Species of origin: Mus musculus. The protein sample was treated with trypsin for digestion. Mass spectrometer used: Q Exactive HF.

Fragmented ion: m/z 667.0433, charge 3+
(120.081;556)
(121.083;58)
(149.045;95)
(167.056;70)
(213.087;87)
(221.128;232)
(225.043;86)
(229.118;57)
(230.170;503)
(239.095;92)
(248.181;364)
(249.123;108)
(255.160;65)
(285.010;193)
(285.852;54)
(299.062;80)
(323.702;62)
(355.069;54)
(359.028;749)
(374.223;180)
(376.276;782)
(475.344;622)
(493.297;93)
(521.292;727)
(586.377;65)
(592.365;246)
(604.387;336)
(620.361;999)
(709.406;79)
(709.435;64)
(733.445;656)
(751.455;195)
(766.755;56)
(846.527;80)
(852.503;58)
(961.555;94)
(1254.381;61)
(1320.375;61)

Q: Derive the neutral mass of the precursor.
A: By the relation M = (m/z − 1.00728) × 3, M is 1998.108 Da.

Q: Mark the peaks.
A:
- y1, 376.28
- y2, 475.34
- y3, 604.39
- y4, 751.46
- y5, 852.50
- b2, 374.22
- b3, 521.29
- b4, 620.36
- b5, 733.45
- b6, 846.53
- b7, 961.56
- y3-H2O, 586.38
- a3, 493.30
- a4, 592.37
- internal TF-CO, 221.13
- internal LD, 229.12
- internal TF, 249.12
- F immonium, 120.08
- tag ion, 230.17
- F immonium iso1, 121.08

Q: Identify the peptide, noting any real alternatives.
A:
* [+229.1629]-GSFVLLDGETFEVK[+229.1629], probability 0.99

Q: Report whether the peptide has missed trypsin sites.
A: None were missed.

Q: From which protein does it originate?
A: Selenium-binding protein 2 (Selenbp2, Q63836), residues 161 to 174 (other genes whose proteins hold it: 1).

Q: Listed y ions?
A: y1, y2, y3, y4 and y5.